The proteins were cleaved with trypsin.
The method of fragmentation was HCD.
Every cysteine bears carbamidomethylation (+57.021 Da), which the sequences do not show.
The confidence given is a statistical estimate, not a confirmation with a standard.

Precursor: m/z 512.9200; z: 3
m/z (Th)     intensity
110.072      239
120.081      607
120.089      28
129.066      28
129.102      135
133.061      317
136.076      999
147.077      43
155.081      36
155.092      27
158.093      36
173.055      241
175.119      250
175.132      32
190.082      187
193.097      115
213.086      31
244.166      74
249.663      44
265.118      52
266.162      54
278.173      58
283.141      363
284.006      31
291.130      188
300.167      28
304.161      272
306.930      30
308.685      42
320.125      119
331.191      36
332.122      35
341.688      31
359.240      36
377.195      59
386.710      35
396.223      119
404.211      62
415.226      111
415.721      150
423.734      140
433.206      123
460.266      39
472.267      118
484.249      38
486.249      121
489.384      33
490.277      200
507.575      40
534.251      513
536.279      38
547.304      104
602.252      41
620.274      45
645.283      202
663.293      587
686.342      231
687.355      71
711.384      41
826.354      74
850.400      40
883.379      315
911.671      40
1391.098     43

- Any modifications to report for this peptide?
  No modifications to list.

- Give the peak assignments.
  y1 +R at 175.12 | y2 +E at 304.16 | y3 +E at 433.21 | y4 +T at 534.25 | y5 +E at 663.29 | y6 +Y at 826.35 | y7 +G at 883.38 | b2 +HK at 266.16 | b6 at 711.38 | y1-NH3 at 158.09 | y5-H2O at 645.28 | immonium H at 110.07 | immonium F at 120.08 | immonium Y at 136.08

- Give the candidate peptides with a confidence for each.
  * HKLFQGYETEER | 0.98

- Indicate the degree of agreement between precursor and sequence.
  Theory gives m/z 512.9196; the error is then +0.9 ppm.